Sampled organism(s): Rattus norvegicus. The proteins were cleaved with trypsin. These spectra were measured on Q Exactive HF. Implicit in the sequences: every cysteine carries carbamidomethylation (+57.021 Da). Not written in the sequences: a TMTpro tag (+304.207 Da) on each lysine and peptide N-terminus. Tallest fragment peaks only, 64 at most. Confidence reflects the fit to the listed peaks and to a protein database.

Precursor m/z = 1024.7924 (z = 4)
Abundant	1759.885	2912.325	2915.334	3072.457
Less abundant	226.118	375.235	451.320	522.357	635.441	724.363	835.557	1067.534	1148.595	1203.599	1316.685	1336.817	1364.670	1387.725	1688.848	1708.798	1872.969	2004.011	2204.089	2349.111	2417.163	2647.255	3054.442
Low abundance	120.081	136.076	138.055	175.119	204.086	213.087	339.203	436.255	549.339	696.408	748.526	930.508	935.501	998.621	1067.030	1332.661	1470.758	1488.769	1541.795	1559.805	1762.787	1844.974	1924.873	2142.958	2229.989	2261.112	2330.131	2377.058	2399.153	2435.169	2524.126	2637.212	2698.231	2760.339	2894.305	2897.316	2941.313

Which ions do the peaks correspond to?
{"y1": 451.320, "y2": 522.357, "y3": 635.441, "y4": 748.526, "y5": 835.557, "y6": 998.621, "y9": 1336.817, "b6": 935.501, "b8": 1203.599, "b9": 1316.685, "b10": 1387.725, "b11": 1488.769, "b12": 1559.805, "b13": 1688.848, "b14": 1759.885, "b15": 1872.969, "b16": 2004.011, "b17++": 1067.030, "b18": 2204.089, "b19": 2261.112, "b21": 2435.169, "b23": 2647.255, "b24": 2760.339, "b11-H2O": 1470.758, "b12-H2O": 1541.795, "b20-H2O": 2330.131, "b21-H2O": 2417.163, "a15": 1844.974, "int. PD": 213.087, "int. PQ": 226.118, "int. LPQ": 339.203, "immonium Y": 136.076, "b17++ iso1": 1067.534}

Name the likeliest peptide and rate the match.
VSDDTIMHLATAEALMEAGSSPDLPQLYSLLAK 0.99